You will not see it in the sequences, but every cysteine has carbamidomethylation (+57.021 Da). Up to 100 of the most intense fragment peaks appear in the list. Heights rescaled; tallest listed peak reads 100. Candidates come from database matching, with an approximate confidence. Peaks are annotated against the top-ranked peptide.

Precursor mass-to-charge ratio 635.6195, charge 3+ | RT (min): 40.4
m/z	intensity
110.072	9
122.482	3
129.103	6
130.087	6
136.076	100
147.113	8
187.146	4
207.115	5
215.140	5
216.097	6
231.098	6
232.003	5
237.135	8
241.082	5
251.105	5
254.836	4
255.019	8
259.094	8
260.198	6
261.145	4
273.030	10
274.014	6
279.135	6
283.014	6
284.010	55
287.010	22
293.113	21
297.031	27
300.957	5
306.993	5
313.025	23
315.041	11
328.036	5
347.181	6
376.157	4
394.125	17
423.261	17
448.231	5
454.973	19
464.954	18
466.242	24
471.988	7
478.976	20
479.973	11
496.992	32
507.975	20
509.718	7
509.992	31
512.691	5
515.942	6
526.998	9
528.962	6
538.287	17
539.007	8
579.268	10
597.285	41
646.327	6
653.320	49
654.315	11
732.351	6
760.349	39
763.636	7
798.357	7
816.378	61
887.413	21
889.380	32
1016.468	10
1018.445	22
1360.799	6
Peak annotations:
mz,ion
147.113,y1 +K
260.198,y2 +L
423.261,y3 +Y
538.287,y4 +D
653.320,y5 +N(+0.98)
816.378,y6 +Y
887.413,y7 +A
1016.468,y8 +E
237.135,b2 +HV
466.242,b4 +QT
597.285,b5 +M
760.349,b6 +Y
889.380,b7 +E
1018.445,b8 +E
509.718,b8++
129.103,y1-H2O
130.087,y1-NH3
798.357,y6-H2O
347.181,b3-H2O
448.231,b4-H2O
579.268,b5-H2O
732.351,a6
231.098,internal-EE-CO
241.082,internal-EE-H2O
259.094,internal-EE
293.113,internal-YE
394.125,internal-YN(+0.98)D
110.072,imm. H
136.076,imm. Y
Candidate peptides: {"HVQTMYEEAYN(+0.98)DYLK": 0.99}
Chemical formula: C85H121N19O29S
Theoretical neutral mass: 1903.8298 Da
Mass error: +3.6 ppm
Intensity explained: 56%
Bonds covered: 12 of 14
From protein: Tetraspanin-2 (TSPAN2, O60636)
Residues: 119-133
Taxon: Homo sapiens
Observed mass: 1903.837 Da
Order not fixed by the main ion series: H1-V2, Q3-T4

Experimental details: The sample was sourced from Homo sapiens. Proteolysis was carried out with trypsin. Tandem mass spectra were obtained by HCD.